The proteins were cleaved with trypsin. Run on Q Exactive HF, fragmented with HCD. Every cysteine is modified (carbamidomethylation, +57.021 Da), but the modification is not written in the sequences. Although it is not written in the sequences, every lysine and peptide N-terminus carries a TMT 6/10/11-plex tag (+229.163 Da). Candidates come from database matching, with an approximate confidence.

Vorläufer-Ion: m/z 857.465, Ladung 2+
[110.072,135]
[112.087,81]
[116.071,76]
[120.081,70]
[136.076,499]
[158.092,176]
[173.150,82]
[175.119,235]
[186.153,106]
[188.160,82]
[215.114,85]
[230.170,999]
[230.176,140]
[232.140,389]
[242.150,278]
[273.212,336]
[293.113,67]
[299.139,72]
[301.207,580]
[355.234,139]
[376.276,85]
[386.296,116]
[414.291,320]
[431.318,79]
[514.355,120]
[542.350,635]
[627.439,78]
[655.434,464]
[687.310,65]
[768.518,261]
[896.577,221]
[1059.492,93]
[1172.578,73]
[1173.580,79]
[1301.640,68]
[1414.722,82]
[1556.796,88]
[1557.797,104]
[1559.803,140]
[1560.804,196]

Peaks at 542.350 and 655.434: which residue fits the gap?
The residue matching the gap of 113.084 is leucine or isoleucine (L/I), residue mass 113.084.

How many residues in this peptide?
It contains 12 residues.

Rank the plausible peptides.
1. ALQLLQMYYEGR | 99%

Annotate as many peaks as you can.
ion	m/z
y1	175.12
y2	232.14
y5	687.31
y8	1059.49
y9	1172.58
b1	301.21
b2	414.29
b3	542.35
b4	655.43
b5	768.52
b6	896.58
y1-NH3	158.09
y2-NH3	215.11
a1	273.21
a2	386.30
a3	514.36
a4	627.44
int(LQ)	242.15
int(YE)	293.11
int(LQL)	355.23
imm R-NH3	112.09
imm Y	136.08
cleaved tag	230.17
y9 13C	1173.58